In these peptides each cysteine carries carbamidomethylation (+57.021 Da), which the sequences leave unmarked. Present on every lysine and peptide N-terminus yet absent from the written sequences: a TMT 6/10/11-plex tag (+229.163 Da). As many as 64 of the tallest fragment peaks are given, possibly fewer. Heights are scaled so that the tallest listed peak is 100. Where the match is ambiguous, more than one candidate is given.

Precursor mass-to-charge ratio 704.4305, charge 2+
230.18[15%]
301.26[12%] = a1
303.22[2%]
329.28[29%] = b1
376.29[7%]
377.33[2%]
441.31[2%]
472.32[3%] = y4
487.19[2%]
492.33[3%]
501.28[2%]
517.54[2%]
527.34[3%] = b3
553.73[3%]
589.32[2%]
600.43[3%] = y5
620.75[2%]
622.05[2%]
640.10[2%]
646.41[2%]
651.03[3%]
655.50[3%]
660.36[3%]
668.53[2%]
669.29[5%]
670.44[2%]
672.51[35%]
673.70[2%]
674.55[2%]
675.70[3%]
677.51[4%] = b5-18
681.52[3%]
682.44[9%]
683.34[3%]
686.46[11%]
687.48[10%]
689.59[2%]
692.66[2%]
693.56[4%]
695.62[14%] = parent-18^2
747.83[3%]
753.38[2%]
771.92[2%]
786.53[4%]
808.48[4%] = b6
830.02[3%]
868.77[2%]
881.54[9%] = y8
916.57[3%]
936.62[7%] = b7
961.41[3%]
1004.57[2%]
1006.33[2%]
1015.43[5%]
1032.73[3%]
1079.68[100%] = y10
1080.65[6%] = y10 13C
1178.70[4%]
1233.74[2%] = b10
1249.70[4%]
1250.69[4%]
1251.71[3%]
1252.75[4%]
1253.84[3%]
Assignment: VPTPALQPLSR, probability 0.98
Calculated mass: 1406.8448 Da; Intensity explained: 48%; Cleavages seen: 5 of 10

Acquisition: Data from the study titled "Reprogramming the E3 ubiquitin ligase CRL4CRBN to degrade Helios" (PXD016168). In terms of species, the sample is from Homo sapiens. Conditions of this sample: run type: fraction series; strain: Jurkat; material: cells; health: T-cell acute lymphoblastic leukemia cell line; time: 4 hours; tmt channels: vehicle (DMSO) x3, ALV1 1 µM, ALV2 1 µM; fraction: 15. Proteolysis: trypsin. Fragmentation was carried out by CID, with Orbitrap Fusion Lumos as the instrument. MS2 resolution: low (0.5 m/z tolerance).